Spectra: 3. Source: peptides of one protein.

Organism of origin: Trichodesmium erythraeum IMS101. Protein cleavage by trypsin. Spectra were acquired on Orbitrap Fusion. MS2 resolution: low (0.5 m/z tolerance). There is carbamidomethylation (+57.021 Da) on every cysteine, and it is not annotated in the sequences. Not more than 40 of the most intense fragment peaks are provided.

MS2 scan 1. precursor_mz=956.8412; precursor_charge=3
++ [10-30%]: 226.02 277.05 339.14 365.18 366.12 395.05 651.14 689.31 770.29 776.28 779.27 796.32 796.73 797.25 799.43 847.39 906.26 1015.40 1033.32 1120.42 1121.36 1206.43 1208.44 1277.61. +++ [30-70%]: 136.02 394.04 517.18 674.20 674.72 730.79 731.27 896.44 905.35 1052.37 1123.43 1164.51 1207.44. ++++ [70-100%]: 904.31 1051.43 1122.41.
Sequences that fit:
1. VGLQQDRVPEPQIMIIFGASGDLTQR [secure]
Peak assignments:
  517.18 y4
  689.31 y6 +GD
  776.28 y7 +S
  847.39 y8 +A
  904.31 y9 +G
  1051.43 y10 +F
  1164.51 y11 +I
  1277.61 y12 +I
  797.25 b7
  896.44 b8 +V
  1122.41 b10 +PE
  674.20 b12^2+ +PQ
  730.79 b13^2+ +I
  796.73 b14^2+ +M
  779.27 b7-18
  905.35 y9 isotope
  1052.37 y10 isotope
  1123.43 b10 isotope

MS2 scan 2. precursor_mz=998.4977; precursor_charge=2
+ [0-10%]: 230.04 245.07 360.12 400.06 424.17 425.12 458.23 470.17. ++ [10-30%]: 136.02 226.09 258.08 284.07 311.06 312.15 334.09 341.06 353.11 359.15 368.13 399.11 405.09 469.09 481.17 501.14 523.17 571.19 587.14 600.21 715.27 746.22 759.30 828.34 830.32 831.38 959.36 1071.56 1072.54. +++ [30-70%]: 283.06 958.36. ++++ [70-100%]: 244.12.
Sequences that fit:
1. YFGEATQQLGAAGMLVDPK [secure]
Peak assignments:
  244.12 y2 +PK
  359.15 y3 +D
  458.23 y4 +V
  571.19 y5 +L
  759.30 y7 +GM
  830.32 y8 +A
  958.36 y10 +GA
  1071.56 y11 +L
  600.21 y12^2+ +Q
  311.06 b2 +YF
  368.13 b3 +G
  226.09 y2-18
  341.06 y3-18
  283.06 a2
  469.09 a4
  959.36 y10 isotope

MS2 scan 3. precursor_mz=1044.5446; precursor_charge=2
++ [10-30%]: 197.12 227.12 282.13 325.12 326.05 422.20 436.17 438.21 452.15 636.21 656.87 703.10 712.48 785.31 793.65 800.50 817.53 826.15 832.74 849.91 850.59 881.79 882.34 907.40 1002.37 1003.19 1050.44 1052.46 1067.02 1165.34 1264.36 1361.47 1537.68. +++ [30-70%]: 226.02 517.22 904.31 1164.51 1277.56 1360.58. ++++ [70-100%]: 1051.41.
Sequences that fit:
1. VPEPQIM[Oxidation]IIFGASGDLTQR [secure]
Peak assignments:
  517.22 y4
  904.31 y9
  1051.41 y10 +F
  1164.51 y11 +I
  1277.56 y12 +I
  1537.68 y14 +IM[Oxidation]
  881.79 y16^2+ +PQ
  197.12 b2 +VP
  326.05 b3 +E
  907.40 b8-17
  636.21 a6
  1052.46 y10 isotope
  1165.34 y11 isotope

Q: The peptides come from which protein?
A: Glucose-6-phosphate 1-dehydrogenase (zwf, Q118F3).

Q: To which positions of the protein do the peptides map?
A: VGLQQDRVPEPQIMIIFGASGDLTQR (11-36), VPEPQIMIIFGASGDLTQR (18-36), YFGEATQQLGAAGMLVDPK (141-159).

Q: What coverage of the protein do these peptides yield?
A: Coverage by residue: 45 of 509 (9%).